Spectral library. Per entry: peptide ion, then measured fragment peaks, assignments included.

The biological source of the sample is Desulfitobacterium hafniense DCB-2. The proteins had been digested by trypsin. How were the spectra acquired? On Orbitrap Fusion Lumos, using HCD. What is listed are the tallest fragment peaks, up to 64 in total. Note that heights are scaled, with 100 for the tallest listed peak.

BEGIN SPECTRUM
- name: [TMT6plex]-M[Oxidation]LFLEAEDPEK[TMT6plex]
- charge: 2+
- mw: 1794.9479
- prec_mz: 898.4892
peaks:
(120.082 2) immonium F
(136.077 2)
(175.120 4)
(175.158 2)
(176.161 3)
(178.248 2)
(178.254 15)
(186.154 2)
(188.161 5)
(217.135 2)
(229.168 2)
(230.172 51) intact tag
(233.167 2)
(261.161 2)
(273.215 2)
(285.215 10)
(313.210 19)
(372.284 4)
(376.279 27) y1
(377.209 8) b1
(398.300 7)
(426.295 20) b2-CH4SO
(444.248 3)
(462.299 2) a2
(463.290 5)
(487.313 2) y2-H2O
(490.293 3) b2
(505.323 6) y2
(519.353 2)
(545.369 9)
(573.364 28) b3-CH4SO
(584.364 2) y3-H2O
(601.373 3)
(602.376 100) y3
(637.363 4) b3
(658.453 2)
(686.449 12) b4-CH4SO
(700.376 2) y4-NH3
(717.403 6) y4
(787.498 4)
(815.492 24) b5-CH4SO
(831.447 5)
(846.449 2) y5
(857.484 2)
(866.489 18) parent-CH4SO^2+
(879.491 2) b5
(886.530 9) b6-CH4SO
(917.485 8) y6
(987.574 3)
(1015.575 8) b7-CH4SO
(1028.517 3) y7-H2O
(1046.527 7) y7
(1060.524 5)
(1098.605 2)
(1100.539 5)
(1112.587 2)
(1130.601 34) b8-CH4SO
(1159.615 4) y8
(1194.599 2) b8
(1306.679 3) y9
(1374.704 2)
(1573.838 3)
(1574.843 3)
(1576.853 2)
END SPECTRUM
Chance of being right: 0.99

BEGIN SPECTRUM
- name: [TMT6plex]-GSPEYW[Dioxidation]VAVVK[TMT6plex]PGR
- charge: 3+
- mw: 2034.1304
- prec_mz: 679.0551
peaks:
(136.076 62) immonium Y
(143.119 3) internal VA-CO
(146.061 7)
(148.040 3)
(158.061 7)
(171.114 5) internal VA
(172.109 3)
(173.072 14)
(175.087 4)
(175.120 13) y1
(178.253 13)
(188.161 4)
(191.083 13)
(199.109 4) internal PE-CO
(202.051 6)
(219.078 8)
(222.146 7)
(227.104 12) internal PE
(230.171 57) intact tag
(259.198 4) a1
(270.183 5) internal VAV
(287.193 11) b1
(312.168 8) y3-NH3
(313.246 3)
(329.195 30) y3
(338.152 5)
(346.231 18) a2
(356.215 4) b2-H2O
(374.226 39) b2
(382.142 5) internal YW[Dioxidation]
(386.263 12)
(390.168 4) internal PEY
(457.337 7) internal VK[TMT6plex]
(478.319 4) y7^2+
(527.853 6) y8^2+
(556.406 4) internal VVK[TMT6plex]
(572.328 26) a4
(600.323 100) b4
(608.238 5) internal PEYW[Dioxidation]
(626.422 3)
(627.442 10) internal AVVK[TMT6plex]
(669.429 7) y4-NH3
(686.456 9) y4
(726.511 9)
(735.392 26) a5
(763.386 43) b5
(768.497 4) y5-NH3
(785.524 20) y5
(868.569 3)
(884.593 15) y6
(897.573 6)
(899.580 3)
(938.605 6) y7-NH3
(939.515 6)
(940.016 9)
(955.630 38) y7
(963.443 4) b6-H2O
(981.456 21) b6
(1037.673 5) y8-NH3
(1054.698 28) y8
(1080.526 4) b7
(1109.704 6)
(1151.565 5) b8
(1272.766 6) y9
END SPECTRUM
Chance of being right: 0.90